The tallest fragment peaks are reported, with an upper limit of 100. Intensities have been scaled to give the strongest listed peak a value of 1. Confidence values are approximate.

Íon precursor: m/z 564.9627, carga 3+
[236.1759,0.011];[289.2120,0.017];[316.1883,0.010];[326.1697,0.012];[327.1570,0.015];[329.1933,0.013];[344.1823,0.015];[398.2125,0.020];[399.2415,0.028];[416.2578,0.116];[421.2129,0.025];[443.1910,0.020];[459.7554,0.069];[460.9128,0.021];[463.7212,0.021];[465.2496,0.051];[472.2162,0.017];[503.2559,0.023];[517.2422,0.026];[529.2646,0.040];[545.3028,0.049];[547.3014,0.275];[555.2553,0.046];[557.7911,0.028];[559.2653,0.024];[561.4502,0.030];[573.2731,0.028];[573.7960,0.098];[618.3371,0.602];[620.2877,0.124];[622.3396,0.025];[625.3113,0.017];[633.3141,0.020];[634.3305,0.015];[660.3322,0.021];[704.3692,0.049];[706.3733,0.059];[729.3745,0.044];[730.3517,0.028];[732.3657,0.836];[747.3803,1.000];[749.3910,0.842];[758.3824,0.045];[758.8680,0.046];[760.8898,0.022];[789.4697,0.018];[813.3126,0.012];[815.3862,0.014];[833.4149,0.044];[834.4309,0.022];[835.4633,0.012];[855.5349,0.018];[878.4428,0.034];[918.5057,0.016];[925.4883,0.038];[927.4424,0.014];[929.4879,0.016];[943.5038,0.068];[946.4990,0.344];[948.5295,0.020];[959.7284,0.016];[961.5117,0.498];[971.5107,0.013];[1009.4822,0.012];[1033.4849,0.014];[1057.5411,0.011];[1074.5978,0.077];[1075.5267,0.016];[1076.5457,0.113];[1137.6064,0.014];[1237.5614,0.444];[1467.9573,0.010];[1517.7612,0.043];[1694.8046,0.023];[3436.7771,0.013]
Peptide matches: {"AREDFIK[+86.0368]EAMQIR": "highly likely"}
Mods: hydroxyisobutyrylation on K7; Elemental formula: C73H121N21O23S; Precursor error: -0.1 ppm; Bond coverage: 7 of 12; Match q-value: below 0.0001; Organism: Mus musculus
Fragment annotation:
y3 416.2578
y4 547.3014
y5 618.3371
y6 747.3803
y7 961.5117
y8 1074.5978
b4 472.2162
b6 732.3657
b7 946.4990
b9²⁺ 573.7960
y6-H2O 729.3745
y6-NH3 730.3517
y7-H2O 943.5038
y10-NH3²⁺ 660.3322
b8-H2O 1057.5411
b8-H2O²⁺ 529.2646
a3 329.1933
a6 704.3692
a7 918.5057
internal K[+86.0368]E-CO 316.1883
internal K[+86.0368]E-H2O 326.1697
internal K[+86.0368]E 344.1823

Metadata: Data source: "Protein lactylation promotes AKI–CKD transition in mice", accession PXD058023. The analysed material came from Mus musculus. Sample details: material: kidney. Cleavage enzyme: trypsin. The mass spectrometer was timsTOF Pro. Processing: isotope clusters collapsed and converted to charge 1; other peaks left as measured.